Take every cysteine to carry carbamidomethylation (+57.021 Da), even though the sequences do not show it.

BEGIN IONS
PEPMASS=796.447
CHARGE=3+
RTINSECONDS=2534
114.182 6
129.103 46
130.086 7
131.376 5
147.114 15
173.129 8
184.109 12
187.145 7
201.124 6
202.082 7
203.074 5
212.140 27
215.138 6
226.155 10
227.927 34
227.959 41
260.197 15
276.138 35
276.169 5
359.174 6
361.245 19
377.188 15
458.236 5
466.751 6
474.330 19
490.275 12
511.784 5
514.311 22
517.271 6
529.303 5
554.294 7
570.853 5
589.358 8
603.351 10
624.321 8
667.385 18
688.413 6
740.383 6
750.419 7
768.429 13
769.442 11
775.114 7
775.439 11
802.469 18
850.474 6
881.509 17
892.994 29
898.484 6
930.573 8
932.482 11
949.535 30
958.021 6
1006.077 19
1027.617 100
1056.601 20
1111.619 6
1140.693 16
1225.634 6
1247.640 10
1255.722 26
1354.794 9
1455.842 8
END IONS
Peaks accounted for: 1027.617 [y9]; 129.103 [y1-H2O]; 276.138 [b2]; 949.535 [y17^2]; 892.994 [y16^2]; 212.140 [b2-CH4SO]; 1255.722 [y11]; 514.311 [y9^2]; 1056.601 [y19^2]; 361.245 [y3]; 474.330 [y4]; 1006.077 [y18^2]; 802.469 [y7]; 1140.693 [y10]; 377.188 [b3]; 260.197 [y2]; 147.114 [y1]; 490.275 [b4]; 932.482 [b8]; 226.155 [internal PK]; 1247.640 [b11]; 603.351 [b5]; 1354.794 [y12]; 930.573 [y8]; 624.321 [b11^2]; 173.129 [internal LS-CO]; 1455.842 [y13]; 589.358 [y5]; 202.082 [internal SN]; 775.114 [precursor-CH4SO^3]; 554.294 [internal PKNVD]; 187.145 [internal TI-CO]; 130.086 [y1-NH3]; 215.138 [internal TI]; 466.751 [b8^2]; 517.271 [b9^2]; 201.124 [internal LS]; 359.174 [b3-H2O]; 570.853 [y10^2]; 458.236 [b8-NH3^2]
Likeliest peptide: M[Oxidation]KTILSNQTVDIPKNVDITLK 99%
Elemental formula: C104H183N27O34S
Intensity explained: 73%
Order not shown by the fragments: M1-K2, S6-Q8, N15-V16

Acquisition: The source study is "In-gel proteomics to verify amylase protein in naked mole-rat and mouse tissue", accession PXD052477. Species in the dataset: Mus musculus and Heterocephalus glaber. The sample: extract: in-gel tryptic digest. Digested with trypsin. Fragmentation by HCD; spectra measured on Orbitrap Exploris 480.